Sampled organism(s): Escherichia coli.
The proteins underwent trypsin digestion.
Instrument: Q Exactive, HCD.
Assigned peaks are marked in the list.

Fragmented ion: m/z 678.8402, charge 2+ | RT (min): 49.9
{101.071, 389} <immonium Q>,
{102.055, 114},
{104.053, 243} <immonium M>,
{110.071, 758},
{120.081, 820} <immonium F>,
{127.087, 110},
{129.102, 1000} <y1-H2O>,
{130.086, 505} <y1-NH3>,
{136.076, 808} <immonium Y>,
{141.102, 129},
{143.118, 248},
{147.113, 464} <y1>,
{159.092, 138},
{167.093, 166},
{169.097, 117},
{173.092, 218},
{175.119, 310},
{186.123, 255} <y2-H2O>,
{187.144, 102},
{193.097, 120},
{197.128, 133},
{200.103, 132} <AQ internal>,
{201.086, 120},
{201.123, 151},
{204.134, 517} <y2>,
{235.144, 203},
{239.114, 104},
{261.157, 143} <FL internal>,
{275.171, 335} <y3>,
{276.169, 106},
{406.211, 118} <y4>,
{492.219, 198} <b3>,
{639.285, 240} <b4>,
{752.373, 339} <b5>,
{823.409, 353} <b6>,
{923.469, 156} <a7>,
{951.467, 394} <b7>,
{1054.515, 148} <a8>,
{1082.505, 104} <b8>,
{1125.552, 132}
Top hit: [Carbamidomethyl]-RYDFLAQMAGK
Reliability: tentative
Other possibilities: RYD[Carbamidomethyl]FLAQMAGK, speculative
Same sequence; the site is what is uncertain.
Precursor neutral mass: 1355.666 Da